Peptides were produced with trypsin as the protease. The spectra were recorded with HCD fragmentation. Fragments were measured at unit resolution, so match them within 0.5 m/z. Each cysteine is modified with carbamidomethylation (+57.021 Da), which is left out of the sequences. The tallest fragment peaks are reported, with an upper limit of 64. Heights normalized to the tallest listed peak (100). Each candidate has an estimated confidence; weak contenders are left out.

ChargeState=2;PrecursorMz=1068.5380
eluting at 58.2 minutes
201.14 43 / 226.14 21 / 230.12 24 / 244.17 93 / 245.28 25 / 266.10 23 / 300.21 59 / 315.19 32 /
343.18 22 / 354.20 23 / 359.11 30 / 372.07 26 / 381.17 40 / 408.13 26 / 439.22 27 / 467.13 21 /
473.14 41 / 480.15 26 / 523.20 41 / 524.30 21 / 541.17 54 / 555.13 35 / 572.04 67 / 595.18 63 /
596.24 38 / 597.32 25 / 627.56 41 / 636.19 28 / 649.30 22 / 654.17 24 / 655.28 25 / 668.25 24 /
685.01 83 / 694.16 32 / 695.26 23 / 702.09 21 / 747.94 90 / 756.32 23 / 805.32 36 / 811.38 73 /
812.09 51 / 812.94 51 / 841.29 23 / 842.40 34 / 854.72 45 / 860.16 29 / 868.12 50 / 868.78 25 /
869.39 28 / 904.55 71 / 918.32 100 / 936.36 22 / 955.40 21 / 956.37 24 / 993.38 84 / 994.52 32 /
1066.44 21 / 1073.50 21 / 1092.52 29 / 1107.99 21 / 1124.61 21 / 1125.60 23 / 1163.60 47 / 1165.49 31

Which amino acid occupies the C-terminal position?
That is lysine (K).

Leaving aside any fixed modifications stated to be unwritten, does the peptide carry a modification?
Nope.

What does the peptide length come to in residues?
Length: 20 residues.

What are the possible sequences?
EQNIDFLLAVGGGSVIDCTK (prob. 98%)

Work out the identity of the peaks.
230.12 a2 or y2-H2O; 354.20 b3-H2O; 372.07 b3; 408.13 y3; 467.13 b4-H2O; 523.20 y4; 636.19 y5; 842.40 b7-H2O; 860.16 b7; 936.36 y9; 955.40 b8-H2O; 956.37 b8-NH3; 993.38 y10; 994.52 y10 isotope; 1092.52 y11; 1125.60 b10-H2O; 1163.60 y12

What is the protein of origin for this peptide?
Probable NADH-dependent butanol dehydrogenase 1 (yugJ, O05239), residues 86 to 105.

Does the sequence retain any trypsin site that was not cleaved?
Count: 0.

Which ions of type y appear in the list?
y3, y4, y5, y9, y10, y11 and y12.

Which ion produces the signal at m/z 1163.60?
m/z 1163.60 is y12: the last 12 residues (AVGGGSVIDCTK), charge 1+.